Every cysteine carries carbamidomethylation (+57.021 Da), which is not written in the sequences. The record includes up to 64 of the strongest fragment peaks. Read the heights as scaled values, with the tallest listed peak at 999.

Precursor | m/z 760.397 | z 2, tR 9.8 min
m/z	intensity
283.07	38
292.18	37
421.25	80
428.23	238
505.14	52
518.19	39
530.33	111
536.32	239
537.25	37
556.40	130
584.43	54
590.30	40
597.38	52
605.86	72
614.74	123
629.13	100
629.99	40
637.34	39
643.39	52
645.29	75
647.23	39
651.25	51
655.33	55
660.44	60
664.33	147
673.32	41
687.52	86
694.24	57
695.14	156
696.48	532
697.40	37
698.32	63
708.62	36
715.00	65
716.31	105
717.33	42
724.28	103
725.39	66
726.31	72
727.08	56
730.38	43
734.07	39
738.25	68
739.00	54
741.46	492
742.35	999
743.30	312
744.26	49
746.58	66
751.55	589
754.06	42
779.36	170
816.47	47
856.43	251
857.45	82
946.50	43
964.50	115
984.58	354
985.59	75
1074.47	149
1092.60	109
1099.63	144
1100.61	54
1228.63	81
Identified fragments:
- b2, 292.18
- b3, 421.25
- y4, 428.23
- b4-H2O, 518.19
- b4, 536.32
- b4 isotope, 537.25
- y5, 556.40
- y11 2+, 614.74
- b5-NH3, 647.23
- b5, 664.33
- y12-H2O 2+, 687.52
- y12 2+, 696.48
- y7, 741.46
- parent-H2O 2+, 751.55
- b6, 779.36
- y8, 856.43
- y8 isotope, 857.45
- b8-H2O, 946.50
- b8, 964.50
- y9, 984.58
- y9 isotope, 985.59
- b9-H2O, 1074.47
- b9, 1092.60
- y10, 1099.63
- y10 isotope, 1100.61
- y11, 1228.63
Peptide matches: {"KYEDKDGKQPVGR": "very strong"}
Precursor neutral mass: 1518.779 Da
Specificity: one end was not made by the enzyme

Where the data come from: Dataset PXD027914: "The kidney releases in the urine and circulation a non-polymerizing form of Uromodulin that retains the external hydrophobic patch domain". Taxonomy: Homo sapiens. Recorded for this sample: method: Orbitrap Fusion Lumos, chymotrypsin digest, CID. The proteins had been digested by chymotrypsin. Dissociation method: CID. Low-resolution MS/MS; allow 0.5 m/z on fragment masses.